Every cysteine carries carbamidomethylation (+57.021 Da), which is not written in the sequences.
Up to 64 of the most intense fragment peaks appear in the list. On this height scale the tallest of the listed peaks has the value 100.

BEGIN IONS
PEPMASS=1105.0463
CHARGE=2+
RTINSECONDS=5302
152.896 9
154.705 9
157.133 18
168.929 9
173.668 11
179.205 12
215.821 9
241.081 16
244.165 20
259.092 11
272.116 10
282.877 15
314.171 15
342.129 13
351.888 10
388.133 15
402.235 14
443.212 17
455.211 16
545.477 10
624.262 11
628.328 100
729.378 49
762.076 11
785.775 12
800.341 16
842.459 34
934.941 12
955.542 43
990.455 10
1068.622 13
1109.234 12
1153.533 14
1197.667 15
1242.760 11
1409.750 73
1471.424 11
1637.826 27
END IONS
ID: AIEEEGGNPDEIILTPESAPK
Certainty: almost certain, 99%
Runners-up: none in contention
Modified residues: none; Theoretical neutral mass: 2208.0798 Da; Intensity explained: 72%; Bonds covered: 12 of 20; Protein: Scaffold attachment factor B (safb, A0A671VNI5); Protein's organism: Sparus aurata; Neutral mass: 2208.078 Da; Order not fixed by the main ion series: A1-E3, G6-N8, P9-D10, P16-E17, S18-A19, P20-K21
Explained peaks: 157.133 (a2), 241.081 (int. EE-H2O), 244.165 (y2), 259.092 (int. EE), 314.171 (b3), 342.129 (int. PDE), 388.133 (int. EEE), 402.235 (y4), 443.212 (b4), 455.211 (int. PDEI), 628.328 (y6), 729.378 (y7), 800.341 (b8), 842.459 (y8), 955.542 (y9), 1068.622 (y10), 1197.667 (y11), 1409.750 (y13), 1637.826 (y16)

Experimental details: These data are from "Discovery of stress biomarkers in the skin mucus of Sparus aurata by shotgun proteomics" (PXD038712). The sample material stems from Sparus aurata. Sample details: material: skin mucus; treatment: hypoxia. The digesting enzyme was trypsin. The instrument was Q Exactive.